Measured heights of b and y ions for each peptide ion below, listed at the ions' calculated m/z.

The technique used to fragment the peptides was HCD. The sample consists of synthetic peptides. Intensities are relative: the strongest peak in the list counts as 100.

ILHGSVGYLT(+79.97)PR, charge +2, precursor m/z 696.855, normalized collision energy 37
```
[175.119,18] [y1]
[272.172,100] [y2]
[364.234,25] [b3]
[583.771,7] [y10^2+]
[885.423,3] [y7]
[1029.476,9] [y9]
```

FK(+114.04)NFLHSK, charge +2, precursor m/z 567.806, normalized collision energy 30
```
[147.113,27] [y1]
[234.145,52] [y2]
[371.204,42] [y3]
[390.214,20] [b2]
[484.288,23] [y4]
[494.272,41] [y7^2+]
[504.257,15] [b3]
[631.356,23] [y5]
[745.399,100] [y6]
[764.409,17] [b5]
[901.468,23] [b6]
[987.537,19] [y7]
[988.500,10] [b7]
```

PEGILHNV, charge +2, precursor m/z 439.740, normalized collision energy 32
```
[118.086,20] [y1]
[227.103,77] [b2]
[232.129,41] [y2]
[284.124,49] [b3]
[324.179,76] [b6^2+]
[369.188,100] [y3]
[381.201,50] [b7^2+]
[391.214,7] [y7^2+]
[397.208,50] [b4]
[482.272,43] [y4]
[510.292,49] [b5]
[595.356,6] [y5]
[647.351,37] [b6]
[652.378,70] [y6]
[781.420,67] [y7]
```

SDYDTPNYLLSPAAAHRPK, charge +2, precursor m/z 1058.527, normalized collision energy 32
```
[203.066,8] [b2]
[244.166,9] [y2]
[366.130,8] [b3]
[400.267,10] [y3]
[481.157,13] [b4]
[537.326,15] [y4]
[580.849,2] [y11^2+]
[582.204,19] [b5]
[608.363,17] [y5]
[662.380,3] [y12^2+]
[679.400,10] [y6]
[719.402,10] [y13^2+]
[750.437,5] [y7]
[767.928,41] [y14^2+]
[793.300,3] [b7]
[818.452,20] [y15^2+]
[847.490,100] [y8]
[875.965,2] [y16^2+]
[934.522,100] [y9]
[936.947,3] [b17^2+]
[956.363,12] [b8]
[957.497,8] [y17^2+]
[985.474,2] [b18^2+]
[1047.606,69] [y10]
[1069.447,6] [b9]
[1160.690,43] [y11]
[1182.531,2] [b10]
[1269.563,2] [b11]
[1323.753,19] [y12]
[1437.796,12] [y13]
[1534.849,58] [y14]
[1635.897,3] [y15]
[1872.887,2] [b17]
```

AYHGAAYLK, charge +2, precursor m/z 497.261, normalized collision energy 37
```
[147.113,100] [y1]
[260.197,27] [y2]
[367.666,6] [b7^2+]
[372.167,33] [b3]
[380.211,70] [y7^2+]
[423.260,10] [y3]
[429.188,14] [b4]
[494.297,12] [y4]
[500.225,99] [b5]
[565.334,11] [y5]
[571.262,52] [b6]
[622.356,65] [y6]
[734.326,27] [b7]
[759.415,25] [y7]
```